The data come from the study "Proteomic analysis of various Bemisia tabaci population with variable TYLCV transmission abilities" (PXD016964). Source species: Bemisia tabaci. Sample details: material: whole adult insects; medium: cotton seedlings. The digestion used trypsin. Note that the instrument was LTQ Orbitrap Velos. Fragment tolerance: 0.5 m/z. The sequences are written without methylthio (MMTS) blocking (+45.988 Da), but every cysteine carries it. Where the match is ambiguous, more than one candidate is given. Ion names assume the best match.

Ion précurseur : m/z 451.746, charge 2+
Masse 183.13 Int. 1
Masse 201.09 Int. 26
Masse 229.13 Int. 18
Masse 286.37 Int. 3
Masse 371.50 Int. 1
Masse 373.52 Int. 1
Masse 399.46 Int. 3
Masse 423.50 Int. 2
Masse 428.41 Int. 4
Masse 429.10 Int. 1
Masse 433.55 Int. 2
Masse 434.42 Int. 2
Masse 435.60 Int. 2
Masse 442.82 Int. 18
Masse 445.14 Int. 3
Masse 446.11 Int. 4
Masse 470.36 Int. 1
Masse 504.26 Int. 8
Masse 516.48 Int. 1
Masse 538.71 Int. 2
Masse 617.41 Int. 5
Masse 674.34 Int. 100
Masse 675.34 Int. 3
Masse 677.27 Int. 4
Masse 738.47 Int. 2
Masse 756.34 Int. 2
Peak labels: 504.26 -> y4; 617.41 -> y5; 674.34 -> y6; 229.13 -> b2; 201.09 -> a2; 442.82 -> prec-H2O++; 675.34 -> y6 iso1
Proposed sequence: DLGLDLEK
How sure: near certain, 99%
Mods: none
Theoretical neutral mass: 901.4757 Da
Backbone bonds with an ion: 3 of 7
Source protein: 3-ketoacyl-CoA thiolase, mitochondrial (BEMITA_LOCUS1918, A0A9P0A1J3)
Taxon: Bemisia tabaci
Order not shown by the fragments: D1-L2, D5-K8